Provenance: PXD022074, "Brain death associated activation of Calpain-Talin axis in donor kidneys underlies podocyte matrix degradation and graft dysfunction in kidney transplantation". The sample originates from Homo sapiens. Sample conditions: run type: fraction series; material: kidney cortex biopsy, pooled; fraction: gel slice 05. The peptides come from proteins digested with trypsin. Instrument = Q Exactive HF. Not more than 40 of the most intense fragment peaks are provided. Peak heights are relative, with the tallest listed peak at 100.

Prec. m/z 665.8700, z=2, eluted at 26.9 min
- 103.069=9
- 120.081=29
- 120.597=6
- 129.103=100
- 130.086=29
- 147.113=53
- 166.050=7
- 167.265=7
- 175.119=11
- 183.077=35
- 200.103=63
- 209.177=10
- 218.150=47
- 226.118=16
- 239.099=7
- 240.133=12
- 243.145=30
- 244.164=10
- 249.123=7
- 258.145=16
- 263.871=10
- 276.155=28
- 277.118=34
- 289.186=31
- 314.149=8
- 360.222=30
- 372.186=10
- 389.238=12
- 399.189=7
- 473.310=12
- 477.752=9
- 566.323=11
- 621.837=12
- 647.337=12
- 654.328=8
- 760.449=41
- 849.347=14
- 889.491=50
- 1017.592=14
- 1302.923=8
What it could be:
1) AQNKETSVLAAAK (prob. 0.99)
Formula: C56H99N17O20 | Calculated mass: 1329.7252 Da | Precursor mass error: +0.2 ppm | Cleavages seen: 9 of 12 | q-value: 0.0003 | Protein match: STE20-like serine/threonine-protein kinase (SLK, Q9H2G2) | Position in protein: 51-63 | Taxon: Homo sapiens | Precursor neutral mass: 1329.725 Da
Explained peaks: y1 +K at 147.113 | y2 +A at 218.150 | y3 +A at 289.186 | y4 +A at 360.222 | y5 +L at 473.310 | y8 +TSV at 760.449 | y9 +E at 889.491 | y10 +K at 1017.592 | y11(2+) +N at 566.323 | b2 +AQ at 200.103 | b3 +N at 314.149 | y1-18 at 129.103 | y1-17 at 130.086 | y12-17(2+) at 621.837 | b2-17 at 183.077 | b6-18 at 654.328 | b9-17(2+) at 477.752 | KE-18 internal at 240.133 | NK internal at 243.145 | KE internal at 258.145 | NKE internal at 372.186